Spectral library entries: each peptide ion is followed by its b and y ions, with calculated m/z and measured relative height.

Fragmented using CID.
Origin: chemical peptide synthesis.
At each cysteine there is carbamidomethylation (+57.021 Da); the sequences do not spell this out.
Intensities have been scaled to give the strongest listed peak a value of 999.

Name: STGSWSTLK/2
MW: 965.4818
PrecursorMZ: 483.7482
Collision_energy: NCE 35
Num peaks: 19
147.113 12 y(1)
189.087 272 b(2)
246.108 9 b(3)
260.197 16 y(2)
317.682 3 y(5)^2
333.140 40 b(4)
361.198 35 y(6)^2
361.245 35 y(3)
389.708 20 y(7)^2
440.232 65 y(8)^2
448.277 89 y(4)
519.220 17 b(5)
606.252 8 b(6)
634.356 126 y(5)
707.299 4 b(7)
721.388 68 y(6)
778.409 999 y(7)
820.384 23 b(8)
879.457 8 y(8)

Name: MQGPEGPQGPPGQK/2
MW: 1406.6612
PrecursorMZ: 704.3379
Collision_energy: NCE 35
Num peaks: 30
260.106 74 b(2)
275.171 5 y(2)
317.128 39 b(3)
332.193 18 y(3)
404.719 1 y(8)^2
414.181 3 b(4)
429.246 62 y(4)
433.230 6 y(9)^2
497.751 8 y(10)^2
526.298 249 y(5)
543.223 100 b(5)
546.278 159 y(11)^2
574.788 999 y(12)^2
583.320 390 y(6)
600.245 56 b(6)
638.818 102 y(13)^2
697.297 5 b(7)
711.378 6 y(7)
808.431 300 y(8)
825.356 125 b(8)
865.453 427 y(9)
882.377 113 b(9)
979.430 34 b(10)
994.495 24 y(10)
1076.483 15 b(11)
1091.548 135 y(11)
1133.504 15 b(12)
1148.569 444 y(12)
1261.563 69 b(13)
1276.628 3 y(13)

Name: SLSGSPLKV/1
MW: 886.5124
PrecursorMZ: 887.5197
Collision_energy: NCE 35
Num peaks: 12
246.181 1 y(2)
345.177 4 b(4)
359.265 23 y(3)
432.209 41 b(5)
456.318 999 y(4)
529.262 76 b(6)
543.350 102 y(5)
600.372 166 y(6)
642.346 290 b(7)
687.404 436 y(7)
770.441 492 b(8)
800.488 30 y(8)

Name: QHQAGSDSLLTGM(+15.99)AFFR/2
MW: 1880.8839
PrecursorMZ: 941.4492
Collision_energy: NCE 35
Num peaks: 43
266.125 21 b(2)
322.187 76 y(2)
394.183 45 b(3)
462.712 19 b(9)^2
465.220 19 b(4)
469.256 116 y(3)
479.744 16 y(8)^2
519.254 46 b(10)^2
522.242 36 b(5)
536.286 33 y(9)^2
540.293 223 y(4)
579.802 7 y(10)^2
598.289 27 b(12)^2
609.274 78 b(6)
637.316 29 y(11)^2
671.806 23 b(13)^2
687.328 119 y(5)
707.325 390 b(14)^2
709.343 30 y(13)^2
724.301 109 b(7)
744.350 438 y(6)
780.859 56 b(15)^2
808.891 160 y(15)^2
811.333 85 b(8)
845.397 699 y(7)
877.420 222 y(16)^2
924.417 999 b(9)
958.482 346 y(8)
1037.501 154 b(10)
1071.566 119 y(9)
1138.549 82 b(11)
1158.598 452 y(10)
1195.570 14 b(12)
1273.625 129 y(11)
1342.606 113 b(13)
1360.657 107 y(12)
1413.643 12 b(14)
1417.678 247 y(13)
1488.715 212 y(14)
1560.711 11 b(15)
1616.774 148 y(15)
1707.780 42 b(16)
1753.833 3 y(16)

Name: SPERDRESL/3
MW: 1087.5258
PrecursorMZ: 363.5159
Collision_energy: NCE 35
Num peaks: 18
132.102 28 y(1)
185.092 53 b(2)
219.134 12 y(2)
235.622 69 b(4)^2
293.135 278 b(5)^2
310.156 40 y(5)^2
314.135 34 b(3)
348.177 204 y(3)
371.186 11 b(6)^2
388.206 48 y(6)^2
435.707 25 b(7)^2
452.728 448 y(7)^2
470.236 84 b(4)
479.223 285 b(8)^2
501.254 999 y(8)^2
504.278 169 y(4)
585.263 3 b(5)
619.305 46 y(5)

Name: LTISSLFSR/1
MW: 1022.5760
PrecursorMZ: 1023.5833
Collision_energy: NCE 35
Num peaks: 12
328.223 84 b(3)
409.219 358 y(3)
415.255 296 b(4)
502.287 387 b(5)
522.303 999 y(4)
609.336 832 y(5)
615.371 353 b(6)
696.367 678 y(6)
762.440 428 b(7)
809.452 793 y(7)
849.472 203 b(8)
910.499 381 y(8)

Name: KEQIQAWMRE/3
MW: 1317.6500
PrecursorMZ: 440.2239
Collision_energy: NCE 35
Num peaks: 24
148.060 360 y(1)
218.105 18 y(3)^2
250.147 35 b(4)^2
258.145 92 b(2)
304.162 142 y(2)
311.144 437 y(4)^2
314.177 815 b(5)^2
346.663 302 y(5)^2
349.695 512 b(6)^2
386.203 223 b(3)
410.692 213 y(6)^2
435.202 329 y(3)
442.735 1 b(7)^2
467.234 98 y(7)^2
499.287 415 b(4)
508.255 62 b(8)^2
586.306 999 b(9)^2
595.785 341 y(9)^2
621.281 589 y(4)
627.346 293 b(5)
692.318 784 y(5)
698.383 238 b(6)
820.377 11 y(6)
884.462 17 b(7)

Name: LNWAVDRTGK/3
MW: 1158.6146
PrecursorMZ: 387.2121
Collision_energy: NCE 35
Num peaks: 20
147.113 3 y(1)
204.134 1 y(2)
228.134 135 b(2)
231.145 19 y(4)^2
288.659 20 y(5)^2
305.182 2 y(3)
338.193 100 y(6)^2
373.711 134 y(7)^2
414.214 17 b(3)
428.227 2 b(7)^2
461.283 9 y(4)
466.751 999 y(8)^2
485.251 9 b(4)
507.262 5 b(9)^2
523.773 365 y(9)^2
576.310 7 y(5)
584.319 1 b(5)
675.378 9 y(6)
699.346 2 b(6)
746.416 4 y(7)

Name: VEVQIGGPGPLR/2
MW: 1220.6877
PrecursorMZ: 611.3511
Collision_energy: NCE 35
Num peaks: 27
175.119 9 y(1)
229.118 152 b(2)
288.203 3 y(2)
298.679 2 y(6)^2
327.190 5 y(7)^2
328.187 79 b(3)
383.732 3 y(8)^2
385.256 83 y(3)
442.277 21 y(4)
447.761 28 y(9)^2
456.245 110 b(4)
497.296 274 y(10)^2
539.330 245 y(5)
561.817 28 y(11)^2
569.329 359 b(5)
596.352 331 y(6)
626.351 134 b(6)
653.373 999 y(7)
683.372 140 b(7)
766.457 395 y(8)
780.425 6 b(8)
837.446 44 b(9)
894.516 213 y(9)
934.499 2 b(10)
993.584 150 y(10)
1047.583 60 b(11)
1122.627 4 y(11)

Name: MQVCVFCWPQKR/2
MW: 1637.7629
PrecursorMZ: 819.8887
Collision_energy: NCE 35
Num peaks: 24
260.106 141 b(2)
303.214 31 y(2)
359.175 150 b(3)
431.272 59 y(3)
511.255 66 y(7)^2
519.205 85 b(4)
528.325 727 y(4)
618.274 99 b(5)
640.805 355 y(9)^2
690.339 689 y(10)^2
714.405 445 y(5)
754.368 129 y(11)^2
765.342 99 b(6)
874.435 519 y(6)
925.373 54 b(7)
1021.504 999 y(7)
1111.452 111 b(8)
1120.572 300 y(8)
1208.505 18 b(9)
1280.603 407 y(9)
1336.563 24 b(10)
1379.671 266 y(10)
1464.658 30 b(11)
1507.730 4 y(11)

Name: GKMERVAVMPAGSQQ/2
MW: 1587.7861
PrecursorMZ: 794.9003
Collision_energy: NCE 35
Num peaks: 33
275.135 14 y(2)
317.164 3 b(3)
362.167 14 y(3)
419.188 42 y(4)
436.245 3 b(8)^2
446.207 13 b(4)
490.226 15 y(5)
550.291 13 b(10)^2
572.301 50 y(11)^2
587.278 818 y(6)
602.308 28 b(5)
614.320 30 b(12)^2
636.822 9 y(12)^2
657.836 36 b(13)^2
701.376 108 b(6)
702.342 32 y(13)^2
718.319 523 y(7)
721.866 444 b(14)^2
766.390 75 y(14)^2
772.413 183 b(7)
817.387 61 y(8)
871.482 638 b(8)
888.424 33 y(9)
987.493 27 y(10)
1002.522 999 b(9)
1099.575 23 b(10)
1143.594 27 y(11)
1170.612 98 b(11)
1227.634 34 b(12)
1272.636 19 y(12)
1314.666 47 b(13)
1403.677 21 y(13)
1442.724 29 b(14)

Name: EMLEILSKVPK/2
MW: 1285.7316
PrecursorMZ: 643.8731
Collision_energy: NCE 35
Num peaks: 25
244.166 655 y(2)
261.090 130 b(2)
336.226 4 y(6)^2
343.234 271 y(3)
374.174 81 b(3)
392.768 22 y(7)^2
457.289 44 y(8)^2
471.329 102 y(4)
472.760 32 b(8)^2
503.217 154 b(4)
513.832 415 y(9)^2
522.294 3 b(9)^2
558.361 485 y(5)
579.352 159 y(10)^2
616.301 175 b(5)
671.445 659 y(6)
729.385 140 b(6)
784.529 538 y(7)
816.417 111 b(7)
913.572 417 y(8)
944.512 222 b(8)
1026.656 445 y(9)
1043.581 999 b(9)
1140.633 22 b(10)
1157.696 4 y(10)

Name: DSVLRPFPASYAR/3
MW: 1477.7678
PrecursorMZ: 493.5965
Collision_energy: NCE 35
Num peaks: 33
175.119 55 y(1)
203.066 81 b(2)
205.113 3 y(3)^2
246.156 26 y(2)
248.629 18 y(4)^2
284.148 202 y(5)^2
286.164 16 b(5)^2
302.135 76 b(3)
332.674 391 y(6)^2
334.690 12 b(6)^2
406.208 5 y(7)^2
408.224 185 b(7)^2
409.219 90 y(3)
415.219 38 b(4)
454.735 111 y(8)^2
456.751 192 b(8)^2
496.251 26 y(4)
532.785 235 y(9)^2
535.785 82 b(10)^2
567.289 148 y(5)
571.320 76 b(5)
589.327 967 y(10)^2
617.317 13 b(11)^2
638.862 999 y(11)^2
664.341 177 y(6)
668.373 8 b(6)
682.378 20 y(12)^2
811.410 10 y(7)
815.441 186 b(7)
908.462 18 y(8)
912.494 1 b(8)
983.531 5 b(9)
1070.563 1 b(10)

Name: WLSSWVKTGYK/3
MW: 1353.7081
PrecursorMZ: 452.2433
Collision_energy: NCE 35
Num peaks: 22
147.113 4 y(1)
184.102 1 y(3)^2
234.626 5 y(4)^2
298.674 38 y(5)^2
300.171 100 b(2)
310.176 3 y(2)
348.208 20 y(6)^2
367.198 14 y(3)
387.203 9 b(3)
444.242 3 b(7)^2
468.245 43 y(4)
484.764 35 y(8)^2
523.277 1 b(9)^2
528.280 999 y(9)^2
584.822 337 y(10)^2
596.340 14 y(5)
604.809 122 b(10)^2
660.314 6 b(5)
695.409 6 y(6)
759.382 1 b(6)
881.488 1 y(7)
988.525 1 b(8)